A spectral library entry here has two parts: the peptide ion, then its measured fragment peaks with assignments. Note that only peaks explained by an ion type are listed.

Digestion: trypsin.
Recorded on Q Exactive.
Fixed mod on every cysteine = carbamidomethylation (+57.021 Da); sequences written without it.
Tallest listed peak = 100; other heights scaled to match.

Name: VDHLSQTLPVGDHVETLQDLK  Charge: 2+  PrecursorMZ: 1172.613
260.197 4 y2
352.163 45 b3
375.225 5 y3
465.246 28 b4
503.285 8 y4
552.279 15 b5
662.331 9 b6-H2O
680.338 20 b6
717.413 5 y6
763.377 26 b7-H2O
781.385 30 b7
846.461 13 y7
866.479 9 a8
876.460 37 b8-H2O
894.472 53 b8
912.967 3 b17-NH3++
940.500 4 y17++
945.530 4 y8
1034.519 9 b19-NH3++
1043.018 20 b19++
1057.052 4 y19-NH3++
1065.568 14 y19++
1066.069 29 y19++ isotope
1082.583 24 y9
1090.587 10 b10
1099.561 12 b20++
1163.597 19 prec-H2O++
1254.635 16 y11
1262.649 12 b12
1433.730 4 y13-NH3
1450.759 100 y13
1879.972 20 y17
Probability correct: 0.99